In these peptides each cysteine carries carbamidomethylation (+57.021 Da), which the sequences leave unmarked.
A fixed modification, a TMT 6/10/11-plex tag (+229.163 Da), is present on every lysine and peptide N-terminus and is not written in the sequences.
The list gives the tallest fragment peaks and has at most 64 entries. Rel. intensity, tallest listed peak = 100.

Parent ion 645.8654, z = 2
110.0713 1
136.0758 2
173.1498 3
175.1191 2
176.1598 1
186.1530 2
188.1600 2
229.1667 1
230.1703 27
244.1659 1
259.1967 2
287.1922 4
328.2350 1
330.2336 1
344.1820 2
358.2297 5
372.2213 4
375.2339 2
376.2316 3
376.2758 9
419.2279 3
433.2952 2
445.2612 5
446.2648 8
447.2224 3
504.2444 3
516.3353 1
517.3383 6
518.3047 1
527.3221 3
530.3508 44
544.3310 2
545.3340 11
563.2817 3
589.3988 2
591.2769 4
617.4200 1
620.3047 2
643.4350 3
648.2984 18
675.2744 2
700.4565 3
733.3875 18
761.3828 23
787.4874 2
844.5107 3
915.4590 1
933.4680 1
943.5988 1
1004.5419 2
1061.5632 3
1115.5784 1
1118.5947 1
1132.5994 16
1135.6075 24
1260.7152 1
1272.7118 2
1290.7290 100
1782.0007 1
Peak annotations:
230.1703,tag ion
259.1967,a1
287.1922,b1
376.2758,y1
419.2279,a2
433.2952,y2
447.2224,b2
504.2444,b3
530.3508,y3
563.2817,a4
591.2769,b4
620.3047,a5
643.4350,y4
648.2984,b5
700.4565,y5
733.3875,a6
761.3828,b6
787.4874,y6
844.5107,y7
915.4590,b8
1004.5419,y8
1290.7290,p
Likeliest peptide: GCGSGLPGK (almost certain)
Modified residues: only the fixed ones; Formula: C49[13C]8H97N13[15N]2O16S; Theoretical neutral mass: 1289.7168 Da; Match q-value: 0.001; Protein match: Ly6/PLAUR domain-containing protein 3 (LYPD3, O95274); Position in protein: 81-89; Observed mass: 1289.716 Da; Residues the ladder does not order: none

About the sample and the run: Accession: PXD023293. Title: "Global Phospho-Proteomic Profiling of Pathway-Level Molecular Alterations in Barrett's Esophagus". The sample derives from Homo sapiens. Recorded for this sample: material: esophageal biopsy; multiplexed: Barrett's esophagus, paired adjacent normal and non-Barrett's control biopsies. Proteolysis was carried out with trypsin. Instrument: Q Exactive HF-X. The peak lists were processed by MaxQuant, which moves fragments of known charge to their 1+ m/z.